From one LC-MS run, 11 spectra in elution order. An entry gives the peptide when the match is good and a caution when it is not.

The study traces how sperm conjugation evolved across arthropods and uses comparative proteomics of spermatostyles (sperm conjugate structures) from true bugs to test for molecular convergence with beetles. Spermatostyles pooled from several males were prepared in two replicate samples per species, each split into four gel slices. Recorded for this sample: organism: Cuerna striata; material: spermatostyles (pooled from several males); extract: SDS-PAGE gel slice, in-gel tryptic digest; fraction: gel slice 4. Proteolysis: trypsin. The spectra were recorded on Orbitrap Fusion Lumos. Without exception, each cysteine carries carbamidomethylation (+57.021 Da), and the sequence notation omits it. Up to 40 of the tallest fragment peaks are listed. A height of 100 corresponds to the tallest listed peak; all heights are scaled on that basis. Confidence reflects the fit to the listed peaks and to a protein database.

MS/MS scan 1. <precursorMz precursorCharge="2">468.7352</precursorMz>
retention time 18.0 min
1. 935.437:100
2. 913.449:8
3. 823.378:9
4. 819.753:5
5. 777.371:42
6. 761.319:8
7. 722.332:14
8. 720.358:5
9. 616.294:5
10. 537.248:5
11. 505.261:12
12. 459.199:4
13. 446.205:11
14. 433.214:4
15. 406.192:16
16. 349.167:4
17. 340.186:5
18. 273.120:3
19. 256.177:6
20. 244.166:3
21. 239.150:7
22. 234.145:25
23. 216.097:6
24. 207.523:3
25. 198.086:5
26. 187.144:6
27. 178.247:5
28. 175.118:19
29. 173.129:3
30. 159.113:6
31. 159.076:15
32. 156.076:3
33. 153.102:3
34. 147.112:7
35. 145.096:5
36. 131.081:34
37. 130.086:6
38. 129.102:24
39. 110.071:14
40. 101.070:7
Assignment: LTGQTSDSK
Match probability: 95%
Could also be: none in contention
Molecular formula: C37H65N11O17
Matched intensity: 23%
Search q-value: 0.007
Neutral mass: 935.456 Da
Assignments:
101.070,imm Q
129.102,y1-H2O
130.086,y1-NH3
147.112,y1
187.144,a2
234.145,y2
244.166,a3
349.167,y3
537.248,y5
722.332,y7
823.378,y8

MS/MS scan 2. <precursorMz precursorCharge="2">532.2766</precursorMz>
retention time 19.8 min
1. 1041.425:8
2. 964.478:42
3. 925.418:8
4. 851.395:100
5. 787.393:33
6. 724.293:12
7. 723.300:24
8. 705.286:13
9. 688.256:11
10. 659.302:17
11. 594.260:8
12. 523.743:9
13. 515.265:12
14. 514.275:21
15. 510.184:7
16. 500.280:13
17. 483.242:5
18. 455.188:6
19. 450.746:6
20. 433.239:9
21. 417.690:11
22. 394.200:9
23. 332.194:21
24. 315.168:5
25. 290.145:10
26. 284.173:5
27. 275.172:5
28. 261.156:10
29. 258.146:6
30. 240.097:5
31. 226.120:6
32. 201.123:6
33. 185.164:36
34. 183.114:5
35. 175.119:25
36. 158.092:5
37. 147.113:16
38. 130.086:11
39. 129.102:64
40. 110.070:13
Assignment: VLKEM(+15.99)DNAK
Match probability: 98%
Could also be: none in contention
Molecular formula: C44H78N12O16S
Matched intensity: 67%
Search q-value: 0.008
Neutral mass: 1062.539 Da
Assignments:
129.102,y1-H2O
130.086,y1-NH3
147.113,y1
185.164,a2
201.123,y2-NH3
258.146,int KE
315.168,y3-NH3
332.194,y3
417.690,y7-NH3++
500.280,parent-CH4SO++
594.260,y5
659.302,y6-CH4SO
705.286,y6-H2O
723.300,y6
787.393,y7-CH4SO
851.395,y7
964.478,y8

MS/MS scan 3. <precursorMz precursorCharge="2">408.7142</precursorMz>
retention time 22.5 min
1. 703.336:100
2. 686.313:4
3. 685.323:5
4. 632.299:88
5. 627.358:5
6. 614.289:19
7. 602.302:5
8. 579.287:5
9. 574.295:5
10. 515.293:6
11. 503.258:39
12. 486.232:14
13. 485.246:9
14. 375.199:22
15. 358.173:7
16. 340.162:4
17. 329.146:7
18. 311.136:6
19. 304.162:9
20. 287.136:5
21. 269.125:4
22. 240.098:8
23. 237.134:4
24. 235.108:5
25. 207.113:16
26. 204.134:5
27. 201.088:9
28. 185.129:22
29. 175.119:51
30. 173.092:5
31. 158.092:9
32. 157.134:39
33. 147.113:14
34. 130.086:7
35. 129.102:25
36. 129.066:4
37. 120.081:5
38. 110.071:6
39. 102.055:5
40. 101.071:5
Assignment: LAEQAER
Match probability: 98%
Could also be: none in contention
Molecular formula: C33H57N11O13
Matched intensity: 78%
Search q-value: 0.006
Neutral mass: 815.414 Da
Assignments:
101.071,imm Q
102.055,imm E
157.134,a2
158.092,y1-NH3
173.092,int AE-CO
175.119,y1
185.129,b2
201.088,int AE
287.136,y2-NH3
304.162,y2
311.136,int AEQ-H2O
329.146,int AEQ
358.173,y3-NH3
375.199,y3
485.246,y4-H2O
486.232,y4-NH3
503.258,y4
614.289,y5-H2O
632.299,y5
685.323,y6-H2O
686.313,y6-NH3
703.336,y6

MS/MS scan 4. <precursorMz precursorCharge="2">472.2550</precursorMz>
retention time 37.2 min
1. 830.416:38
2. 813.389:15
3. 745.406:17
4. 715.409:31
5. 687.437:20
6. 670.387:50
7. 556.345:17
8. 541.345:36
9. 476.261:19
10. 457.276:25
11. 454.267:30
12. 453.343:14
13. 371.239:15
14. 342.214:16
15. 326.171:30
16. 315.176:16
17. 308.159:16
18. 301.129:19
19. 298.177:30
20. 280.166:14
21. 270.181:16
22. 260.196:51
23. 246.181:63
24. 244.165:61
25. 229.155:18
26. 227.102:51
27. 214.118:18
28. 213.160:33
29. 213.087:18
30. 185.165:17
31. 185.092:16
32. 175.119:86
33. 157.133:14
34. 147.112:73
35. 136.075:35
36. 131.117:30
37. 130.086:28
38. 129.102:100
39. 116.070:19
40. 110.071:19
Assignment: ICNKSPPK
Match probability: 90%
Could also be: none in contention
Molecular formula: C40H70N12O12S
Matched intensity: 31%
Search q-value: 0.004
Neutral mass: 942.495 Da
Assignments:
129.102,y1-H2O
130.086,y1-NH3
147.112,y1
244.165,y2
556.345,y5
670.387,y6
813.389,y7-NH3
830.416,y7

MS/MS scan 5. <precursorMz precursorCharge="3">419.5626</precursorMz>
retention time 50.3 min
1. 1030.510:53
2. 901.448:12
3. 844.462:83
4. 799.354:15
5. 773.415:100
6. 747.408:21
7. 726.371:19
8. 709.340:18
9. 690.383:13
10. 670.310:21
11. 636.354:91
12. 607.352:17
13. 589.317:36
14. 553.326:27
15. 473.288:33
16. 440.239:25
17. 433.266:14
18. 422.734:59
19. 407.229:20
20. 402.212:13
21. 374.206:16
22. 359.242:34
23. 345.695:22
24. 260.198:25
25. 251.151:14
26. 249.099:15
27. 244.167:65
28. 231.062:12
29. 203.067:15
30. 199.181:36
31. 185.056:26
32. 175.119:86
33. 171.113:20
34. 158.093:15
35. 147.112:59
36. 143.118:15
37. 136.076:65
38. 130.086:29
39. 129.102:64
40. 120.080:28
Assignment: no confident match
Neutral mass: 1255.666 Da

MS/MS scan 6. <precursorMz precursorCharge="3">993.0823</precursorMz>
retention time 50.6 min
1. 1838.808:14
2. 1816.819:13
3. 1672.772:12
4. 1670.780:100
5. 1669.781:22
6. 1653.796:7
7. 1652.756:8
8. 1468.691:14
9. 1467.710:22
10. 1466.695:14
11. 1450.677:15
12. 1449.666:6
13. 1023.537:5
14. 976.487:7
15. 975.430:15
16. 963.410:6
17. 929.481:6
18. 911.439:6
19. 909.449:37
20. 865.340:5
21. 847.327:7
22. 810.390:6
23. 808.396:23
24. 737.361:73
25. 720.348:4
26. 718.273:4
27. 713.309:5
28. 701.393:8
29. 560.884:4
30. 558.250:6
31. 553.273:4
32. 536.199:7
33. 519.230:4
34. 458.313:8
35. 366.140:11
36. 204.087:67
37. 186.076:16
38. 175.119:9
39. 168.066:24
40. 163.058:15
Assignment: unidentified
Neutral mass: 2976.225 Da

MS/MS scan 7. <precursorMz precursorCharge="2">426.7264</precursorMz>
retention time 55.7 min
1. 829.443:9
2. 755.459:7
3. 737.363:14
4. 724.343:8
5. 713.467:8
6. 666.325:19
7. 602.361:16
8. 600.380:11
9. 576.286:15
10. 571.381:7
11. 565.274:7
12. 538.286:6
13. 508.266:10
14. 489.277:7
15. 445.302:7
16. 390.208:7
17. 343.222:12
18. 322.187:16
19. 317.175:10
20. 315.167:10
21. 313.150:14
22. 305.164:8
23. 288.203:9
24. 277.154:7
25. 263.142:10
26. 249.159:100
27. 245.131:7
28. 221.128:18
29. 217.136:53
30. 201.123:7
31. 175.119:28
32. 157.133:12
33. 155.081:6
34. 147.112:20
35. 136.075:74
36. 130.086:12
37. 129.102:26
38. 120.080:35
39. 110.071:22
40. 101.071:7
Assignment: unidentified
Neutral mass: 851.438 Da

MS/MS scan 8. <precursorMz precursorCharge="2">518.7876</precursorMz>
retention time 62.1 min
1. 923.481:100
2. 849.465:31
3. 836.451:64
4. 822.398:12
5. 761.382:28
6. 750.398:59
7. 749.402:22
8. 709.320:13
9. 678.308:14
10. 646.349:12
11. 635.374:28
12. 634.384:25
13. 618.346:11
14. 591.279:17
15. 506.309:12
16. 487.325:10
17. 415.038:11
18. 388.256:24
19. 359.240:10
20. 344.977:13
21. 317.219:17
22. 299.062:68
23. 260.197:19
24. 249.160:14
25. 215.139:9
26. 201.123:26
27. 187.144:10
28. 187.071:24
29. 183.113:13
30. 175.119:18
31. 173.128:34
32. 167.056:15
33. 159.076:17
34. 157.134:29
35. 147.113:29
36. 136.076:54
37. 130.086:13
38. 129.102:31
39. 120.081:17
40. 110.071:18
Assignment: ISSDFVAAVK
Match probability: 99%
Could also be: none in contention
Molecular formula: C47H77N11O15
Matched intensity: 38%
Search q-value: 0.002
Neutral mass: 1035.561 Da
Assignments:
120.081,imm F
129.102,y1-H2O
130.086,y1-NH3
147.113,y1
173.128,a2
183.113,b2-H2O
201.123,b2
317.219,y3
388.256,y4
487.325,y5
836.451,y8
923.481,y9

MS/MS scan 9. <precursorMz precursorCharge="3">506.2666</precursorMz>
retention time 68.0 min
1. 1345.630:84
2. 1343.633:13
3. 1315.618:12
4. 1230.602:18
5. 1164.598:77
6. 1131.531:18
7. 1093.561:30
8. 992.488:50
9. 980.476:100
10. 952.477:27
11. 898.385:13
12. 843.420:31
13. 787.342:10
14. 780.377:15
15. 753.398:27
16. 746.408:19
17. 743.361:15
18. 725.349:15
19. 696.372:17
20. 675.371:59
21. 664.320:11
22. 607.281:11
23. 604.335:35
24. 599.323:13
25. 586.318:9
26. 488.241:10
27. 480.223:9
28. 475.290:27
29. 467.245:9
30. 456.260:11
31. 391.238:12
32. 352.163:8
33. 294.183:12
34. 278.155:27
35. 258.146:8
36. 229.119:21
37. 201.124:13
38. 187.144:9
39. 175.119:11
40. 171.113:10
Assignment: not identified
Neutral mass: 1515.778 Da
Some peaks fit a peptide that may have been co-isolated: HDVPSAHVHIALAAESAGLK [z=4] - b3 352.163, y5 475.290, b6 607.281, y7 675.371, y8 746.408, b9 980.476, b10 1093.561, b11 1164.598

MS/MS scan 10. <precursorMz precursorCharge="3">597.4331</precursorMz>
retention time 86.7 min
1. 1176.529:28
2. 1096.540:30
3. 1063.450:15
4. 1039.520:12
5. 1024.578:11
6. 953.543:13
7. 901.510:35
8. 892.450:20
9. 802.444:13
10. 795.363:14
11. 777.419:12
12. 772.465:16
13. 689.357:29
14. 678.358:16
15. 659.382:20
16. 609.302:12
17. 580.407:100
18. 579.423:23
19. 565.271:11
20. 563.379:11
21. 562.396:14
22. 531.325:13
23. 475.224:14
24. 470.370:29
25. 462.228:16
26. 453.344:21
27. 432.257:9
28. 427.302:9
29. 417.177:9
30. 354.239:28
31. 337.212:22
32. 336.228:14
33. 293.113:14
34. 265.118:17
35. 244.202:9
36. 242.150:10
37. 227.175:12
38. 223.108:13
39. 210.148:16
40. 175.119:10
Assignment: no confident match
Neutral mass: 1789.277 Da

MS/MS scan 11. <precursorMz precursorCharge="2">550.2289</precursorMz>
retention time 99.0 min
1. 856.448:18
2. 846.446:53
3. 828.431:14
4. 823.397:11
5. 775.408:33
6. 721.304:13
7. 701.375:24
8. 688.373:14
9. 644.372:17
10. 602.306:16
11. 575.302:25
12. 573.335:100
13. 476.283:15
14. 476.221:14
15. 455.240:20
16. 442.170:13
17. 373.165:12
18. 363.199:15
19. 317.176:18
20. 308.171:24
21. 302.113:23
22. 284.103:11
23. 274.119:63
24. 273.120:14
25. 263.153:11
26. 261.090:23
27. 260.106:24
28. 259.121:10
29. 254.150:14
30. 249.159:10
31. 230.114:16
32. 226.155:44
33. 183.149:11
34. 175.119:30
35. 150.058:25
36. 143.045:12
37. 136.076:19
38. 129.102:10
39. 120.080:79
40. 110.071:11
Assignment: no confident match
Neutral mass: 1098.443 Da